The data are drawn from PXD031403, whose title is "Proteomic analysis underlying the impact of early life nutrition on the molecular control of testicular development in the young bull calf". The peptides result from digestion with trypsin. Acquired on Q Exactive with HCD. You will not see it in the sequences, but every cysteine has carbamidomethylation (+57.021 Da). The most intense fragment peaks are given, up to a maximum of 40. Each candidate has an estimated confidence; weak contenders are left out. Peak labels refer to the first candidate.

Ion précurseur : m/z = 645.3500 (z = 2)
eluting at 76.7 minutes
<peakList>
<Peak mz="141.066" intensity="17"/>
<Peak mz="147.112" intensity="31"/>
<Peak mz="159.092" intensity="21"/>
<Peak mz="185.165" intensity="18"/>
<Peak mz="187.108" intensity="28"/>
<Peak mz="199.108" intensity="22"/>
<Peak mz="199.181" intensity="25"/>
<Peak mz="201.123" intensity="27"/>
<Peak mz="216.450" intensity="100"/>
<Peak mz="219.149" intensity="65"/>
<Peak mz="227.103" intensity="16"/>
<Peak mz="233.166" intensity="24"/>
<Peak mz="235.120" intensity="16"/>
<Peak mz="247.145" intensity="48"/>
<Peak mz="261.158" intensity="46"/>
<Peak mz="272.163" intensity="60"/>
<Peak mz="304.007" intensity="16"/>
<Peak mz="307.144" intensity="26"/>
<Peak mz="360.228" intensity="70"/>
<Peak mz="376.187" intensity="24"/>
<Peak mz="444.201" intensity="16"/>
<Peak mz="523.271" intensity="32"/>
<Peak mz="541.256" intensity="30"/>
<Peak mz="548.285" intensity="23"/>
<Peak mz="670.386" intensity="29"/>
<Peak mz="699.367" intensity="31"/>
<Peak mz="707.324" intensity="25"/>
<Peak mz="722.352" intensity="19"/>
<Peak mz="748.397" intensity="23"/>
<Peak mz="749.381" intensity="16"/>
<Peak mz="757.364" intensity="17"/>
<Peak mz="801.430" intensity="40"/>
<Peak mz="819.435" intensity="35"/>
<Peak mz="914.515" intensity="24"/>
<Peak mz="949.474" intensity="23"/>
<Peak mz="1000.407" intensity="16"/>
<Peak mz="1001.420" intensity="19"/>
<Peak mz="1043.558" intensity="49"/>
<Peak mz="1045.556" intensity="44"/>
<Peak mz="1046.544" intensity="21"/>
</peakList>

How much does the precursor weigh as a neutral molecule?
M = (m/z − 1.00728) × 2 = 1288.685 Da.

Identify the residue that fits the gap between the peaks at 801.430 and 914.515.
The step is 113.085; leucine or isoleucine (L/I) has residue mass 113.084 and matches it.

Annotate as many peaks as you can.
147.112: y1+, 670.386: y6+, 801.430: y7+, 914.515: y8+, 1043.558: y9+, 247.145: b2+, 376.187: b3+, 219.149: a2+

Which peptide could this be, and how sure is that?
VFELMTALHTK
Match confidence: 99%